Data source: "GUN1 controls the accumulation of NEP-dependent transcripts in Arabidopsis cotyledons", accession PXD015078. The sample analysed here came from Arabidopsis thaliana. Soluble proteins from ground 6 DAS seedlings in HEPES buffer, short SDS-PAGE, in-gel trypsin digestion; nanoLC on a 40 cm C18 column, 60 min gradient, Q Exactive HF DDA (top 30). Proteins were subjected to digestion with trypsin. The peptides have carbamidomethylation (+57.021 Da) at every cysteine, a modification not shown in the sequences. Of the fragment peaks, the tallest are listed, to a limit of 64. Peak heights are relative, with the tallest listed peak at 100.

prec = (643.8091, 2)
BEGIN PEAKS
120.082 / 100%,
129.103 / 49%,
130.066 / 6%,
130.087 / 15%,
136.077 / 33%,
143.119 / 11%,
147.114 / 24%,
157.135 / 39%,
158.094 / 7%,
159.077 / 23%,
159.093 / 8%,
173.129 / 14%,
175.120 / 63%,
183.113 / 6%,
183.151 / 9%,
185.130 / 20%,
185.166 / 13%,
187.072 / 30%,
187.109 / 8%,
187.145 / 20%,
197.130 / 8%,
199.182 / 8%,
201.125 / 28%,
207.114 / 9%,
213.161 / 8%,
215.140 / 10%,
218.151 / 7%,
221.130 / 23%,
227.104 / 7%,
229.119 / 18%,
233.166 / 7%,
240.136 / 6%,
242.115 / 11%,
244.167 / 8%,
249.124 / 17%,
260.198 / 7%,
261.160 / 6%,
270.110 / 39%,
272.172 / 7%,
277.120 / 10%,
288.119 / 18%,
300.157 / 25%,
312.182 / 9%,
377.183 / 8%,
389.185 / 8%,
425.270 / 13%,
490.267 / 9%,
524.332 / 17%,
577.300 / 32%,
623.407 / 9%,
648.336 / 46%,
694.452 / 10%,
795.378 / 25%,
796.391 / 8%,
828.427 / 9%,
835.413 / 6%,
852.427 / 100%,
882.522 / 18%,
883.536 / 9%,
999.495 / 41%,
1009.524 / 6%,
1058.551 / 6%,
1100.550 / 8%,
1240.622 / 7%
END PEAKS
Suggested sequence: DATFGFASLSDR (high)
Modified residues: none | Calculated monoisotopic mass: 1285.5939 Da | Error: +7.6 ppm | Observed mass: 1285.604 Da
Explained peaks: y1 (175.12); y3 (377.18); y4 (490.27); y5 (577.30); y6 (648.34); y8 (852.43); y9 (999.50); y10 (1100.55); b2 (187.07); b3 (288.12); y1-NH3 (158.09); y8-NH3 (835.41); b3-H2O (270.11); a2 (159.08); int. SL-CO (173.13); int. SL-H2O (183.11); int. SL (201.13); int. TF-CO (221.13); int. TF (249.12); imm. F (120.08)